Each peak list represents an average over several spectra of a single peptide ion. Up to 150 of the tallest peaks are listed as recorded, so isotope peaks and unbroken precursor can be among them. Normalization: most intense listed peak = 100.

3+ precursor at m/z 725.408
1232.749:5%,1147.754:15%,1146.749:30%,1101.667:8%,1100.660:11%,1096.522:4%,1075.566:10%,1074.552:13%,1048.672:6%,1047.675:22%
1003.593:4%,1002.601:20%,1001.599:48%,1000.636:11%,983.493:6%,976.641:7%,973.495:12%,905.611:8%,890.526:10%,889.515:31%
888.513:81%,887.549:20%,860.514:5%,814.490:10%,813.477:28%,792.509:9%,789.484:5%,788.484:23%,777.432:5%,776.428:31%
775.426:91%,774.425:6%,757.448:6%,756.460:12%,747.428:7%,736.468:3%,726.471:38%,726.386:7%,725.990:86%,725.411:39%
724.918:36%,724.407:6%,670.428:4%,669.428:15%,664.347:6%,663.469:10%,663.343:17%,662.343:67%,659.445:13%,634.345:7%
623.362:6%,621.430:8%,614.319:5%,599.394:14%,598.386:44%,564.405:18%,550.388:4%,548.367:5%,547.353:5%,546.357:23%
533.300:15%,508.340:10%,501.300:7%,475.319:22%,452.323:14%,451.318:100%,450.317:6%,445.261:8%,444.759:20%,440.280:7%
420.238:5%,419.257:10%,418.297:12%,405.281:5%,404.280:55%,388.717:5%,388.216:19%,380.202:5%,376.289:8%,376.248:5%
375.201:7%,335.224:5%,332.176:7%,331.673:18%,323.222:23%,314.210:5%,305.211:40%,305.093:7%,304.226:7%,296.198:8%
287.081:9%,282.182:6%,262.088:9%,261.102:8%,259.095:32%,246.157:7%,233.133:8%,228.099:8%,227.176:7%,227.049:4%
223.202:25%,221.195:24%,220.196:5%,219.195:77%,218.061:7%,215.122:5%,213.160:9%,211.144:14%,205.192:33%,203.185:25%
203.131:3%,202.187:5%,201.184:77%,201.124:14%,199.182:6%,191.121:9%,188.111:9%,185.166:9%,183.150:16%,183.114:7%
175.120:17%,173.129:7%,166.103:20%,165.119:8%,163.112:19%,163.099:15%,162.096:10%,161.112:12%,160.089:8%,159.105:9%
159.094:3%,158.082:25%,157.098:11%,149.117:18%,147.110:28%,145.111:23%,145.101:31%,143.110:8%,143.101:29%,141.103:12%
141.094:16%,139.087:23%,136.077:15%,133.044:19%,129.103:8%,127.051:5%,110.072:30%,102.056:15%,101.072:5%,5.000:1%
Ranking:
1) [iTRAQ8plex]-NNEIILVTC[Carbamidomethyl]GSAFK[iTRAQ8plex] - 99%
Formula: C82[13C]14H160N24[15N]2O28S
Share of listed intensity explained: 36%
Order not shown by the fragments: none
Fragment matches: 451.318: y1, 598.386: y2, 669.428: y3, 756.460: y4, 813.477: y5, 973.495: y6, 1074.552: y7, 419.257: b1, 533.300: b2, 662.343: b3, 775.426: b4, 888.513: b5, 1001.599: b6, 1100.660: b7, 634.345: a3, 747.428: a4, 860.514: a5, 725.411: precursor³⁺, 287.081: internal C[Carbamidomethyl]GS-H2O, 296.198: internal LVT-H2O, 305.093: internal C[Carbamidomethyl]GS, 314.210: internal LVT, 102.056: imm E, 133.044: imm C(cam), 305.211: cleaved tag, 452.323: y1+i, 599.394: y2+i, 663.343: b3+i, 664.347: b3+2i, 670.428: y3+i, 776.428: b4+i, 777.432: b4+2i, 814.490: y5+i, 889.515: b5+i, 890.526: b5+2i, 1002.601: b6+i, 1003.593: b6+2i, 1075.566: y7+i, 1101.667: b7+i

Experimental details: This one is from Escherichia coli. Precursor fragmentation: HCD.